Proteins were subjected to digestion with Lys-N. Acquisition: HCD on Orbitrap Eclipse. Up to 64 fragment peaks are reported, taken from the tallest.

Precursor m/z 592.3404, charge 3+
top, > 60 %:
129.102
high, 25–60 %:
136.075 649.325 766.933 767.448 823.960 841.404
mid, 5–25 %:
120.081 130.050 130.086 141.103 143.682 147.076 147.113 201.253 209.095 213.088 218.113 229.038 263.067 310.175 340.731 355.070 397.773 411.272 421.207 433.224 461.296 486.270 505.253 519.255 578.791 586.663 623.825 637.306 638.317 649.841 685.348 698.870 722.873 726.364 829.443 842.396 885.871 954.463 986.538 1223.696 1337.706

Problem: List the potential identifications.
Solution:
* KNPRIVLLDSSLEYK, firm

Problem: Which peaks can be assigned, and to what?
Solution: y1-H2O 129.102 | y1-NH3 130.086 | immonium Y 136.075 | y2-NH3^2 147.076 | y1 147.113 | y2 310.175 | b7^2 411.272 | y7^2 421.207 | prec-NH3^3 586.663 | y6 726.364 | y13^2 766.933 | y14^2 823.960 | y7 841.404 | y8 954.463 | b11 1223.696

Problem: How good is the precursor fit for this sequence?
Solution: Since the calculated m/z is 592.3402, the error works out to +0.3 ppm.

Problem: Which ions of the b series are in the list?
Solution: b7 and b11.